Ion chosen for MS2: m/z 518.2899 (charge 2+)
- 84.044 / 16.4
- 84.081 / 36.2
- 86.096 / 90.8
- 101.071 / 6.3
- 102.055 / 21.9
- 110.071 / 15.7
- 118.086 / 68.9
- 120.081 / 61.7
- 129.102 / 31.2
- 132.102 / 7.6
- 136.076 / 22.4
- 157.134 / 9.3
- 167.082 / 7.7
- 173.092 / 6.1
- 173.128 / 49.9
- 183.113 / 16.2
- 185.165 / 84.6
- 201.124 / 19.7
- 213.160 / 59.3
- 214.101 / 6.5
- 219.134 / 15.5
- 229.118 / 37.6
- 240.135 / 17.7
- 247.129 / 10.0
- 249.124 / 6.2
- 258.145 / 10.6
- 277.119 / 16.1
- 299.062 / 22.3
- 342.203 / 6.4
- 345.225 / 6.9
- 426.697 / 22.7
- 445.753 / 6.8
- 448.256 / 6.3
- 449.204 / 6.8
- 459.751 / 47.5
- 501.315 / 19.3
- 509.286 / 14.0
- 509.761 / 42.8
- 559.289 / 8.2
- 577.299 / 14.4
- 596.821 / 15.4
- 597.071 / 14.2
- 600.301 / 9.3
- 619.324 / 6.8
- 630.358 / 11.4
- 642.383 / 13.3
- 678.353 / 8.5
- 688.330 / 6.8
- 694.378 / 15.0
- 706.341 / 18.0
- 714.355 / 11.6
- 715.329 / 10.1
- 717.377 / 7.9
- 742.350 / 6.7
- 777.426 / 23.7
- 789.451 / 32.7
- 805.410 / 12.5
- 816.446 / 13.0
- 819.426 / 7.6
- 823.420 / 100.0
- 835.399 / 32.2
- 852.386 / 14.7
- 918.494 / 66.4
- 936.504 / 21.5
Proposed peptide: VLEKTAFEV
Reliability: 0.99
PTMs: none
Elemental formula: C48H78N10O15
Calculated mass: 1034.5648 Da
Backbone bonds with an ion: 6 of 8
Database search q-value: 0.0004
Precursor neutral mass: 1034.565 Da
Order not fixed by the main ion series: K4-A6
What each peak is:
| m/z | ion |
|---|---|
| 118.09 | y(1) |
| 247.13 | y(2) |
| 694.38 | y(6) |
| 823.42 | y(7) |
| 936.50 | y(8) |
| 213.16 | b(2) |
| 342.20 | b(3) |
| 642.38 | b(6) |
| 789.45 | b(7) |
| 918.49 | b(8) |
| 459.75 | b(8)²⁺ |
| 229.12 | y(2)-H2O |
| 805.41 | y(7)-H2O |
| 185.17 | a(2) |
| 509.29 | p-H2O²⁺ |
| 173.09 | internal TA |
| 240.14 | internal EK-H2O |
| 249.12 | internal FE-CO |
| 258.15 | internal EK |
| 277.12 | internal FE |
| 448.26 | internal KTAF |
| 449.20 | internal TAFE |
| 84.04 | imm(E-H2O) |
| 84.08 | imm(K-NH3) |
| 86.10 | imm(L/I) |
| 102.06 | imm(E) |
| 120.08 | imm(F) |

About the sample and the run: Species sampled: Homo sapiens. The sample: run type: fraction series; strain: SK-N-MC expressing HLA-A*02:01; material: cells; health: Ewing sarcoma; treatment: interferon gamma; dose: 100 IU/mL; time: 24 h; extract: HLA class I peptides (bb7.2 immunoprecipitation); fraction: 10. No protease was used to prepare these peptides. The instrument in this experiment was Orbitrap Fusion; ions were fragmented by HCD.